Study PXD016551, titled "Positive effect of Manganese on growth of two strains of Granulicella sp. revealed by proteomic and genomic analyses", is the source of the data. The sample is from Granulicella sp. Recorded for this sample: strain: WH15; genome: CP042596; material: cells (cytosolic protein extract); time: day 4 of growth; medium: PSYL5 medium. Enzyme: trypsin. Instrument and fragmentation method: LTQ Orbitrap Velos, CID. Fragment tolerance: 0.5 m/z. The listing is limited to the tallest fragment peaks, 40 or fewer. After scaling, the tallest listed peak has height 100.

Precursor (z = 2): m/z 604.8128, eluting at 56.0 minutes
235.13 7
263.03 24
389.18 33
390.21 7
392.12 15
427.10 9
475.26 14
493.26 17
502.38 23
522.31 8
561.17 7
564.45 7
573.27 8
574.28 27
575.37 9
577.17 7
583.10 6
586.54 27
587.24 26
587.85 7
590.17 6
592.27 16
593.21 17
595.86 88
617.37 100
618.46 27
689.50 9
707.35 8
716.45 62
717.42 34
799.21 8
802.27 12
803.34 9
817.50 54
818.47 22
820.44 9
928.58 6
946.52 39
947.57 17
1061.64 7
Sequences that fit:
  FDETVDLTLR, probability 60%
  FDETVDITLR, probability 35%
Fragment assignments, assuming the first: 617.37 y5 | 595.86 precursor-18^2 | 716.45 y6 | 817.50 y7 | 946.52 y8 | 717.42 y6 13C | 389.18 y3 | 618.46 y5 13C | 574.28 b5-18 | 263.03 b2 | 502.38 y4 | 818.47 y7 13C | 947.57 y8 13C | 493.26 b4 | 592.27 b5 | 392.12 b3 | 475.26 b4-18 | 802.27 b7-18 | 820.44 b7 | 575.37 b5-18 13C | 707.35 b6 | 522.31 y9-18^2 | 235.13 a2 | 390.21 y3 13C | 1061.64 y9 | 928.58 y8-18